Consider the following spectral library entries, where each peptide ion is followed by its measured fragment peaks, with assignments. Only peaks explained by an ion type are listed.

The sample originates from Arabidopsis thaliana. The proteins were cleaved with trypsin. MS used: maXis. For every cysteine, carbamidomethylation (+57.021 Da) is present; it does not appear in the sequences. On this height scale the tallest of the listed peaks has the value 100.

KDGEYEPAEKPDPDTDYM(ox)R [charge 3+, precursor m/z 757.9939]
<peaks>
m/z 457.191 (I 20) [y(7)++]
m/z 485.218 (I 50) [y(3)]
m/z 563.228 (I 18) [y(9)++]
m/z 574.270 (I 24) [b(10)++]
m/z 627.276 (I 18) [y(10)++]
m/z 676.948 (I 30) [y(17)+++]
m/z 680.305 (I 100) [b(12)++]
m/z 701.292 (I 26) [y(5)]
m/z 705.270 (I 16) [b(6)-NH3]
m/z 736.660 (I 54) [prec-CH4SO+++]
m/z 775.839 (I 60) [y(13)++]
m/z 849.366 (I 21) [y(7)-CH4SO]
m/z 894.384 (I 41) [b(16)++]
m/z 913.373 (I 73) [y(7)]
m/z 921.901 (I 16) [y(15)++]
m/z 1014.919 (I 23) [y(17)++]
m/z 1019.428 (I 50) [b(9)]
m/z 1061.452 (I 35) [y(9)-CH4SO]
m/z 1072.437 (I 32) [y(18)++]
m/z 1125.448 (I 81) [y(9)]
m/z 1147.520 (I 36) [b(10)]
</peaks>
Est. probability: 0.99

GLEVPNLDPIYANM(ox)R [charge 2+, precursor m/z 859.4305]
<peaks>
m/z 300.154 (I 28) [b(3)]
m/z 343.161 (I 8) [int NLD]
m/z 399.224 (I 14) [b(4)]
m/z 440.213 (I 25) [int EVPN]
m/z 660.323 (I 66) [y(11)++]
m/z 670.293 (I 10) [y(5)]
m/z 709.861 (I 13) [y(12)++]
m/z 774.393 (I 7) [y(13)++]
m/z 783.387 (I 11) [y(6)]
m/z 816.435 (I 16) [y(7)-CH4SO]
m/z 880.431 (I 47) [y(7)]
m/z 995.457 (I 18) [y(8)]
m/z 1255.641 (I 32) [y(11)-CH4SO]
m/z 1301.628 (I 7) [y(11)-H2O]
m/z 1319.638 (I 100) [y(11)]
</peaks>
Est. probability: 0.99